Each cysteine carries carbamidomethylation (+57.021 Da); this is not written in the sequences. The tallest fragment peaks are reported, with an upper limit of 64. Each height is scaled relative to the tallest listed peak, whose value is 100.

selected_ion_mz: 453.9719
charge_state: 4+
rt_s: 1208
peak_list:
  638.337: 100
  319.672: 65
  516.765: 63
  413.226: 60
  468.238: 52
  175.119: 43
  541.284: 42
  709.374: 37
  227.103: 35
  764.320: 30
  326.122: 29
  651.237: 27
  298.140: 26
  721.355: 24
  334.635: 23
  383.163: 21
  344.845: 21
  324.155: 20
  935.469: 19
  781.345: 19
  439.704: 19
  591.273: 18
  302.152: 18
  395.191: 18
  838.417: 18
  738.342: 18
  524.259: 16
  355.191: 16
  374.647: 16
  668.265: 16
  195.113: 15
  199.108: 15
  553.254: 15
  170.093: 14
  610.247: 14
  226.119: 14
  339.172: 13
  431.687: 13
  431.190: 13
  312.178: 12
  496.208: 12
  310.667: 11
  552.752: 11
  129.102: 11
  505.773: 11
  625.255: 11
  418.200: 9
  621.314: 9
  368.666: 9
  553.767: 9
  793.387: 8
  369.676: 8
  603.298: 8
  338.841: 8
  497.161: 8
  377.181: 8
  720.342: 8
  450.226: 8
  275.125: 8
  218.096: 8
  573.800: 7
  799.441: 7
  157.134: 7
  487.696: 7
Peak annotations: 175.119 = y1 | 312.178 = y2 | 413.226 = y3 | 541.284 = y4 | 638.337 = y5 | 319.672 = y5(2+) | 709.374 = y6 | 355.191 = y6(2+) | 838.417 = y7 | 935.469 = y8 | 468.238 = y8(2+) | 516.765 = y9(2+) | 344.845 = y9(3+) | 668.265 = b5 | 334.635 = b5(2+) | 781.345 = b6 | 439.704 = b7(2+) | 552.752 = b9(2+) | 524.259 = y4-NH3 | 621.314 = y5-NH3 | 310.667 = y5-H2O(2+) | 651.237 = b5-NH3 | 326.122 = b5-NH3(2+) | 764.320 = b6-NH3 | 431.190 = b7-NH3(2+) | 195.113 = internal-PP | 199.108 = internal-PE-CO | 226.119 = internal-PQ | 227.103 = internal-PE | 298.140 = internal-PEA | 324.155 = internal-PPE | 395.191 = internal-PPEA | 497.161 = internal-EDHD | 553.254 = b9(2+) 13C
Rank 1: (carb)-KEDHDLPPEAPQTHR
Confidence in the match: confident
Cleavages seen: 10 of 14 | Protein: Autism susceptibility gene 2 protein (AUTS2, Q8WXX7) | Protein positions: 987-1001 | Taxon: Homo sapiens | Order not shown by the fragments: K1-D5

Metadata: This one is from Homo sapiens. Proteins were cut into peptides with trypsin. Fragmented using HCD.